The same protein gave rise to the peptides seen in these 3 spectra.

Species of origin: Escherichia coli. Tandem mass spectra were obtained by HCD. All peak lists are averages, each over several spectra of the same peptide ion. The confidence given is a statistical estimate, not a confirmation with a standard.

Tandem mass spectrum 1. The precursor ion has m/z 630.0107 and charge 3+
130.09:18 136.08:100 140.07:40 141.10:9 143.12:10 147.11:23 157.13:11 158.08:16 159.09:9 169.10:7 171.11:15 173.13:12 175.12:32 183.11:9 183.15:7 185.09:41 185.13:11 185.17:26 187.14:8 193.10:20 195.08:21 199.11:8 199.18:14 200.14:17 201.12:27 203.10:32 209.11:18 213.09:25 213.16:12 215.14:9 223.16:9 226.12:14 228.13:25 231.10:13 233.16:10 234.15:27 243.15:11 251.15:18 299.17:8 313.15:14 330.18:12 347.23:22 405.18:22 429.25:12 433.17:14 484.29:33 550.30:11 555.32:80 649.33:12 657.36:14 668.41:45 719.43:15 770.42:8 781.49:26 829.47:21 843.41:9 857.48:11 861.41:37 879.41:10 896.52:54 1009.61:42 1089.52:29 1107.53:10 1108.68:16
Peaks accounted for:
| m/z | ion |
|---|---|
| 147.11 | y1 +K |
| 234.15 | y2 +S |
| 347.23 | y3 +I |
| 484.29 | y4 +H |
| 555.32 | y5 +A |
| 668.41 | y6 +I |
| 781.49 | y7 +L |
| 896.52 | y8 +D |
| 1009.61 | y9 +L |
| 719.43 | y13(2+) |
| 829.47 | y15(2+) +GY |
| 231.10 | b2 +ET |
| 1107.53 | b10 |
| 130.09 | y1-NH3 |
| 213.09 | b2-H2O |
| 433.17 | b4-H2O |
| 861.41 | b8-H2O |
| 1089.52 | b10-H2O |
| 203.10 | a2 |
| 157.13 | internal IA-CO |
| 173.13 | internal IS-CO |
| 183.11 | internal IS-H2O |
| 185.13 | internal IA |
| 185.17 | internal VL-CO |
| 201.12 | internal IS |
| 209.11 | internal AH |
| 213.16 | internal VL |
| 223.16 | internal HI-CO |
| 243.15 | internal NK |
| 251.15 | internal HI |
| 330.18 | internal SNK |
| 429.25 | internal SNKV |
| 136.08 | imm(Y) |
Plausible peptides:
* ETGYSNKVLDLIAHISK 99%

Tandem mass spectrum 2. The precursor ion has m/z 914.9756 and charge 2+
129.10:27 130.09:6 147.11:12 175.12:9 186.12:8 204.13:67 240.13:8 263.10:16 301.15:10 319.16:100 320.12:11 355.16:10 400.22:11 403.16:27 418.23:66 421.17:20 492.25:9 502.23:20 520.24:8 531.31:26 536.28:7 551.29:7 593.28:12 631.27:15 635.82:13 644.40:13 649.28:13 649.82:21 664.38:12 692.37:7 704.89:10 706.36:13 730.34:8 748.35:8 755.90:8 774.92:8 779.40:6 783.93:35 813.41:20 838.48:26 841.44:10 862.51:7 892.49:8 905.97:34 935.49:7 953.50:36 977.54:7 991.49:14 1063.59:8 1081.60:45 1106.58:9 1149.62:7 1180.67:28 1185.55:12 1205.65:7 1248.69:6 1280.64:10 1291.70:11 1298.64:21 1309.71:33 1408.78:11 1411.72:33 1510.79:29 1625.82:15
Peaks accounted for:
| m/z | ion |
|---|---|
| 147.11 | y1 +K |
| 204.13 | y2 +G |
| 319.16 | y3 +N[+0.9840] |
| 418.23 | y4 +V |
| 531.31 | y5 +I |
| 644.40 | y6 +L |
| 838.48 | y8 +GH |
| 953.50 | y9 +D |
| 1081.60 | y10 +K |
| 1180.67 | y11 +V |
| 1309.71 | y12 +E |
| 1408.78 | y13 +V |
| 704.89 | y13(2+) |
| 783.93 | y15(2+) +GT |
| 841.44 | y16(2+) +D |
| 263.10 | b2 +FD |
| 320.12 | b3 +G |
| 421.17 | b4 +T |
| 520.24 | b5 +V |
| 649.28 | b6 +E |
| 748.35 | b7 +V |
| 1185.55 | b11 |
| 593.28 | b11(2+) |
| 1298.64 | b12 +L |
| 649.82 | b12(2+) |
| 1411.72 | b13 +I |
| 706.36 | b13(2+) |
| 1510.79 | b14 +V |
| 755.90 | b14(2+) |
| 1625.82 | b15 +N[+0.9840] |
| 813.41 | b15(2+) |
| 129.10 | y1-H2O |
| 130.09 | y1-NH3 |
| 186.12 | y2-H2O |
| 301.15 | y3-H2O |
| 400.22 | y4-H2O |
| 935.49 | y9-H2O |
| 1063.59 | y10-H2O |
| 1291.70 | y12-H2O |
| 774.92 | y15-H2O(2+) |
| 403.16 | b4-H2O |
| 502.23 | b5-H2O |
| 631.27 | b6-H2O |
| 730.34 | b7-H2O |
| 492.25 | a5 |
| 905.97 | prec-H2O(2+) |
Plausible peptides:
* FDGTVEVKDGHLIVN[+0.9840]GK 99%

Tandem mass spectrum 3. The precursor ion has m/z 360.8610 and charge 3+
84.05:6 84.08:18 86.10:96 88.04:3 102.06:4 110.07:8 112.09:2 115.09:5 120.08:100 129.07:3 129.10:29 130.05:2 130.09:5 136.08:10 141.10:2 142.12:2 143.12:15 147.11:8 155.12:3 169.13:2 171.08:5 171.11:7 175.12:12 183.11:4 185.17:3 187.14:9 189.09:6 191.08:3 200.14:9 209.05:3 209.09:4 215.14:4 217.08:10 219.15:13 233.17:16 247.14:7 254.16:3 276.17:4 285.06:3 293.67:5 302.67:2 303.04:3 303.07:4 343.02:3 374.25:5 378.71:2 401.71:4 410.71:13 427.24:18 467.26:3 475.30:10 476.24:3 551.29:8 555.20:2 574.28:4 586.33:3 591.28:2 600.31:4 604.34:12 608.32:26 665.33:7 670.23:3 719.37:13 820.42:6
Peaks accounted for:
| m/z | ion |
|---|---|
| 147.11 | y1 +K |
| 374.25 | y3 +AR |
| 475.30 | y4 +T |
| 604.34 | y5 +E |
| 302.67 | y5(2+) |
| 719.37 | y6 +D |
| 820.42 | y7 +T |
| 410.71 | y7(2+) |
| 467.26 | y8(2+) +L |
| 129.10 | y1-H2O |
| 130.09 | y1-NH3 |
| 586.33 | y5-H2O |
| 293.67 | y5-H2O(2+) |
| 401.71 | y7-H2O(2+) |
| 233.17 | a2 |
| 187.14 | internal LT-CO |
| 189.09 | internal TD-CO |
| 215.14 | internal LT |
| 217.08 | internal TD |
| 84.05 | imm(E-H2O) |
| 84.08 | imm(K-NH3) |
| 86.10 | imm(L/I) |
| 88.04 | imm(D) |
| 102.06 | imm(E) |
| 112.09 | imm(R-NH3) |
| 120.08 | imm(F) |
Plausible peptides:
* FLTDETARK 99%

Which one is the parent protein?
Glyceraldehyde-3-phosphate dehydrogenase A (gapA, P0A9B2).

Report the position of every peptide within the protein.
FDGTVEVKDGHLIVNGK (54-70), FLTDETARK (100-108), ETGYSNKVLDLIAHISK (315-331).

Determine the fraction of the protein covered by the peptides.
Coverage by residue: 43 of 331 (13%).